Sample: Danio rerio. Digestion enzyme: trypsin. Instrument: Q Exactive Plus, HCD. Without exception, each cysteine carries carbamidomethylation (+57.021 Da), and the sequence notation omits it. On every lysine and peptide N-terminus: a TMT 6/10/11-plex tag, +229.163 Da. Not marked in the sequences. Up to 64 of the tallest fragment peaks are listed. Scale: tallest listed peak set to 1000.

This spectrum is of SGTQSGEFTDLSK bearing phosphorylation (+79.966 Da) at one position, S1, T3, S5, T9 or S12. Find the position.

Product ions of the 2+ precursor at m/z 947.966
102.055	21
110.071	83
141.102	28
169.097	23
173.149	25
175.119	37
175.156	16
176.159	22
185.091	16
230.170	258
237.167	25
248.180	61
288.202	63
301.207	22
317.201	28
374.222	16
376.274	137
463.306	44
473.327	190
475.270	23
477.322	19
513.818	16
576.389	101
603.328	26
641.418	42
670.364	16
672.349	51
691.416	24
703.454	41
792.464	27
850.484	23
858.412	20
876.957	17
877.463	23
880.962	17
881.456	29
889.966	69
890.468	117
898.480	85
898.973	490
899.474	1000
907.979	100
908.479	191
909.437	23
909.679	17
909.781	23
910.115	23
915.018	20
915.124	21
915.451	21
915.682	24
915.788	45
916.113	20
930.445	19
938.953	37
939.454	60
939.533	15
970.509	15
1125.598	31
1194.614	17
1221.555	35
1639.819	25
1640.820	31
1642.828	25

The answer is S5, corresponding to SGTQS(ph)GEFTDLSK. What is seen for b3 at 475.270 and b4 at 603.328 fits S5 and does not fit T3. b1 at 317.201, b3 at 475.270 and b4 at 603.328 can be matched with the modification on S5, but not with it on S1. Modification at S5 explains y5 at 792.464, y6 at 939.533 and y8 at 1125.598; modification at T9 does not.

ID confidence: 99%
Explained peaks: 376.274 (y1), 463.306 (y2), 576.389 (y3), 691.416 (y4), 792.464 (y5), 939.533 (y6), 1125.598 (y8), 317.201 (b1), 374.222 (b2), 475.270 (b3), 603.328 (b4), 1194.614 (y9-H3PO4), 672.349 (b5-H3PO4), 858.412 (b7-H3PO4), 1221.555 (b10-H3PO4), 898.973 (precursor-H3PO4 2+), 938.953 (precursor-H2O 2+), 939.454 (precursor-NH3 2+), 102.055 (immonium E), 230.170 (cleaved tag), 899.474 (precursor-H3PO4 2+ iso1)